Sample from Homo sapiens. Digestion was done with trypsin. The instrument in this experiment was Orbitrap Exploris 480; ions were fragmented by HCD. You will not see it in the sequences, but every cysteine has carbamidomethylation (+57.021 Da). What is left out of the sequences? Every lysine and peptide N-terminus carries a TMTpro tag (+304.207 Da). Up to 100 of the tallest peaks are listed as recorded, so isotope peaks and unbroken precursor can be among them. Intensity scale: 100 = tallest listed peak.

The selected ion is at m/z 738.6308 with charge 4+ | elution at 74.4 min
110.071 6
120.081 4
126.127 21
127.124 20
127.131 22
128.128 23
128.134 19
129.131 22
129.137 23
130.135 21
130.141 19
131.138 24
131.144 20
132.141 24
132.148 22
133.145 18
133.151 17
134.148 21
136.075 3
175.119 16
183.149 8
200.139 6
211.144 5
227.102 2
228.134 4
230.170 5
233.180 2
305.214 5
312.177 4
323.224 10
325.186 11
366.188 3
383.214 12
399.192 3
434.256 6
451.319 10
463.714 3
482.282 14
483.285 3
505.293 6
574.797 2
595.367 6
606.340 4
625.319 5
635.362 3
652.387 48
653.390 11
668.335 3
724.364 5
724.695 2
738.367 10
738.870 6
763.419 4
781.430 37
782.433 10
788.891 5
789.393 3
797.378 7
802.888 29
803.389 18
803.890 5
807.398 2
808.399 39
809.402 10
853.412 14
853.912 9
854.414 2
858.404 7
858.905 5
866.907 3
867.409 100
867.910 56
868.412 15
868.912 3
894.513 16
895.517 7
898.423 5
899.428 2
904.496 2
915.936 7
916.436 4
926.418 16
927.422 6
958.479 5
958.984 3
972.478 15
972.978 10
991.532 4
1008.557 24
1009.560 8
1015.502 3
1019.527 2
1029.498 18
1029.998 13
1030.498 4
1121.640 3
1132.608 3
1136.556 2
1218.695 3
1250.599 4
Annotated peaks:
  175.119 y1
  312.177 y2
  383.214 y3
  482.282 y4
  595.367 y5
  652.387 y6
  781.430 y7
  894.513 y8
  1008.557 y9
  1121.640 y10
  1218.695 y11
  434.256 b1
  505.293 b2
  606.340 b3
  808.399 b5
  574.797 b8^2+
  625.319 b9^2+
  802.888 b12^2+
  867.409 b13^2+
  915.936 b14^2+
  972.478 b15^2+
  1029.498 b16^2+
  366.188 y3-NH3
  635.362 y6-NH3
  763.419 y7-H2O
  991.532 y9-NH3
  858.404 b13-H2O^2+
  183.149 internal PL-CO
  200.139 internal LN-CO
  211.144 internal PL
  227.102 internal PE
  228.134 internal LN
  325.186 internal PLN
  668.335 internal PSRTPE
  110.071 Imm-H
  305.214 intact tag
  126.127 reporter ion
  127.124 reporter ion
  127.131 reporter ion
  128.128 reporter ion
  128.134 reporter ion
  129.131 reporter ion
  129.137 reporter ion
  130.135 reporter ion
  130.141 reporter ion
  131.138 reporter ion
  131.144 reporter ion
  132.141 reporter ion
  132.148 reporter ion
  133.145 reporter ion
  133.151 reporter ion
  134.148 reporter ion
  483.285 y4 isotope
  653.390 y6 isotope
  782.433 y7 isotope
  803.389 b12^2+ isotope
  803.890 b12^2+ 2nd isotope
  809.402 b5 isotope
  858.905 b13-H2O^2+ isotope
  867.910 b13^2+ isotope
  868.412 b13^2+ 2nd isotope
  868.912 b13^2+ 3rd isotope
  895.517 y8 isotope
  916.436 b14^2+ isotope
  972.978 b15^2+ isotope
  1009.560 y9 isotope
  1029.998 b16^2+ isotope
  1030.498 b16^2+ 2nd isotope
Likeliest peptide: EATSDPSRTPEEEPLNLEGLVAHR
Probability correct: 99%
Chemical formula: C119[13C]7H204N34[15N]2O45
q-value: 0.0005
Protein: Tensin-1 (TNS1, Q9HBL0)
Protein positions: 977-1000
Organism: Homo sapiens
Neutral mass: 2950.494 Da
Order not fixed by the main ion series: S4-D5, P6-R8, P10-E12